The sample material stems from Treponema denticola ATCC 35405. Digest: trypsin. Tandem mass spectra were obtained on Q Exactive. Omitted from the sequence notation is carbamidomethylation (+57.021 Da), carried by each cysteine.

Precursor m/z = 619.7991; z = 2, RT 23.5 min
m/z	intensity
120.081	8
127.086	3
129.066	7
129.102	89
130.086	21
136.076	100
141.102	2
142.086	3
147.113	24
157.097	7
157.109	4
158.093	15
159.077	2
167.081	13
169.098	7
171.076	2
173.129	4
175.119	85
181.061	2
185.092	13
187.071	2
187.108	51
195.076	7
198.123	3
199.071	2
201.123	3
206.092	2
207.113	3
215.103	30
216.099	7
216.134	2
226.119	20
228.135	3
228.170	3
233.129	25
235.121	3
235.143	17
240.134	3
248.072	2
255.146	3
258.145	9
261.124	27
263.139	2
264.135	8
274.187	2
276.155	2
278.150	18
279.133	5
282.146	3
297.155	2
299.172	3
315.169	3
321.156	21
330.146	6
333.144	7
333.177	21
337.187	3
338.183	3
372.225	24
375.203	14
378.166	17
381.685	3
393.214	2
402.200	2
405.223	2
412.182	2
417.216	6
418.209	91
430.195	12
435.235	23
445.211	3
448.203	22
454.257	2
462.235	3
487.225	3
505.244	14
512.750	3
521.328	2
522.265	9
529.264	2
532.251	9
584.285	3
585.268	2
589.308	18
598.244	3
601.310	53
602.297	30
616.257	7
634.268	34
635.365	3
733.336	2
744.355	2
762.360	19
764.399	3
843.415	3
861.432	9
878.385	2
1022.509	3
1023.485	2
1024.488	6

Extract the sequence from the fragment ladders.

Precursor neutral mass is 1237.584 Da (m/z 619.7991, charge state 2+).

From the C-terminus, the y series, with water plus one proton (19.018) as its origin:
y1 147.113: +128.095 = K
y2 276.155: +129.042 = E
y3 333.177: +57.022 = G
y4 448.203: +115.026 = D
y? 634.268: +186.065 = a gap consistent with W, or A + D, or E + G
y? 762.360: +128.092 = K
y? 861.432: +99.072 = V
y? 1024.488: +163.056 = Y
Interval from the last y ion to the full peptide (MH+): 214.10 = a gap consistent with D + V

For the b series, read from the N-terminus and start from a proton (1.007):
b2 215.103: +214.096 = a gap consistent with D + V
b3 378.166: +163.063 = Y

From these steps alone: {214.096}YVK{186.065}DGEK.

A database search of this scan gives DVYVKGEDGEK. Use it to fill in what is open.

214.096 Da is DV, whose residues add up to 214.095.
186.065 Da is GE, whose residues add up to 186.064.
Calculated mass 1237.583 Da; observed 1237.584 Da.

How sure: near certain
Explained peaks: 129.102 y1-18, 130.086 y1-17, 136.076 imm(Y), 147.113 y1, 187.108 a2, 215.103 b2, 258.145 y2-18, 276.155 y2, 315.169 y3-18, 333.177 y3, 378.166 b3, 381.685 y7^2, 430.195 y4-18, 448.203 y4, 512.750 y9^2, 616.257 y6-18, 634.268 y6, 744.355 y7-18, 762.360 y7, 843.415 y8-18, 861.432 y8, 1024.488 y9